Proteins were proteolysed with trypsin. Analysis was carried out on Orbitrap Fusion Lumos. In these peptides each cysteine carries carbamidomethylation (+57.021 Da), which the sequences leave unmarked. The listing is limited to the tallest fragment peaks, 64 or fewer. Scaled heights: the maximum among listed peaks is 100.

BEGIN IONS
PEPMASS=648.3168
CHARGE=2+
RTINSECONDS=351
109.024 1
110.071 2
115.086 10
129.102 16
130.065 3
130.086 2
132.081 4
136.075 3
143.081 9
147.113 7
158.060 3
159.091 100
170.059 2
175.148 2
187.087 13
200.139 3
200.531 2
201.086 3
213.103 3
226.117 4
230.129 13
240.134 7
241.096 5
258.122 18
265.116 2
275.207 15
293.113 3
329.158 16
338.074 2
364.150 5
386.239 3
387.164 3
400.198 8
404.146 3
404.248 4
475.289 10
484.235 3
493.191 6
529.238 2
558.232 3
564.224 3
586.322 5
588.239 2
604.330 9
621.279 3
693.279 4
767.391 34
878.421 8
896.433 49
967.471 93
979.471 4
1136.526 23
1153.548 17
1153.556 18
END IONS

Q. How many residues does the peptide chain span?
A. Residues: 11.

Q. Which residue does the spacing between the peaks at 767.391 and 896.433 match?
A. The spacing of 129.042 matches glutamate (E), whose residue mass is 129.043.

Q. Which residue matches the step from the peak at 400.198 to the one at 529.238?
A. That is a gap of 129.040, so it matches glutamate (E) (residue mass 129.043).

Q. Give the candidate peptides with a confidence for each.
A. AAWAEYEAEKK
ID confidence: 0.99

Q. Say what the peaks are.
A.
imm. W	159.091
y8	967.471
y7	896.433
y6	767.391
y9-NH3	1136.526
AW internal	258.122
y9	1153.556
y1-H2O	129.102
b3	329.158
y2	275.207
AW-CO internal	230.129
y4	475.289
a2	115.086
b2	143.081
y5	604.330
b4	400.198
y7-H2O	878.421
y1	147.113
AEYE internal	493.191
AEY internal	364.150
y5-H2O	586.322
y3	404.248
imm. Y	136.075
AE internal	201.086
y8++	484.235
y3-H2O	386.239
WAE internal	387.164
EY internal	293.113
EY-CO internal	265.116
b5	529.238
y1-NH3	130.086

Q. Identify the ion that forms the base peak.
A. The ion at m/z 159.091 is imm. W, corresponding to the immonium ion of tryptophan.

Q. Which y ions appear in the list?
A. y1, y2, y3, y4, y5, y6, y7, y8 and y9.

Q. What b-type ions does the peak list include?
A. b2, b3, b4 and b5.

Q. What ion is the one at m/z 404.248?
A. Ion y3 is the peak at m/z 404.248: the last 3 residues (EKK), charge 1+.